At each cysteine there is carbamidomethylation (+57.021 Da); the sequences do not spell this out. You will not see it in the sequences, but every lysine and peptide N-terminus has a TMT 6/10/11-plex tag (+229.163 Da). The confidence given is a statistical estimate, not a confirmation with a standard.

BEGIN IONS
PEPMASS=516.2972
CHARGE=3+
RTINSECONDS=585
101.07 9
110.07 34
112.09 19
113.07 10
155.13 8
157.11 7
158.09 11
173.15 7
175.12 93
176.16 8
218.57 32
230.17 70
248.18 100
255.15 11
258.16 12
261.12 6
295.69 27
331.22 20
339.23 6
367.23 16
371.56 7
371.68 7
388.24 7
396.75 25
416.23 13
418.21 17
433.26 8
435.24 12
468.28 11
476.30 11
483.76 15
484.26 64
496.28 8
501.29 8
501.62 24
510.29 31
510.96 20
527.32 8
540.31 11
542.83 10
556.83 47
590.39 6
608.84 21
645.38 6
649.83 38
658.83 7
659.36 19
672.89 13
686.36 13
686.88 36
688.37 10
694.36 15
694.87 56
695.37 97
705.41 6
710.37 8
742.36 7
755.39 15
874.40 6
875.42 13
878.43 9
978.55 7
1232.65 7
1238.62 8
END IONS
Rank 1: THTGEKPYR [almost certain]
Formula: C63[13C]8H113N17[15N]2O19
Error: +1.8 ppm
Intensity explained: 39%
Bonds covered: 6 of 8
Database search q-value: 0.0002
Ion assignments: y1 175.12, cleaved tag 230.17, b6(2+) 556.83, b8(2+) 686.88, immonium H 110.07, p-18(3+) 510.29, y4(2+) 396.75, y8(2+) 608.84, b1 331.22, immonium R-17 112.09, y3-17 418.21, b5 755.39, y3 435.24, y1-17 158.09, b2 468.28, y7(2+) 540.31, y6 978.55, y1-18 157.11, y4-17(2+) 388.24, internal TGEK 645.38

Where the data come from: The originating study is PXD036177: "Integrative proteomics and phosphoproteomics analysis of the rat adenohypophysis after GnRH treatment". Origin (species): Rattus norvegicus. The study asks how gonadotropin-releasing hormone (GnRH) stimulation changes protein abundance and protein phosphorylation in the rat adenohypophysis, in relation to FSH synthesis and secretion. Male rats received a GnRH analog (gonadorelin) or served as negative controls, three pooled replicates per group. Samples were TMT-labelled, combined, fractionated by high-pH HPLC and analysed for the proteome and an IMAC-enriched phosphoproteome. The sample: material: adenohypophysis; multiplexed conditions: negative control and GnRH (gonadorelin) treated. Protease: trypsin. Precursors were fragmented using HCD; instrument: Q Exactive HF.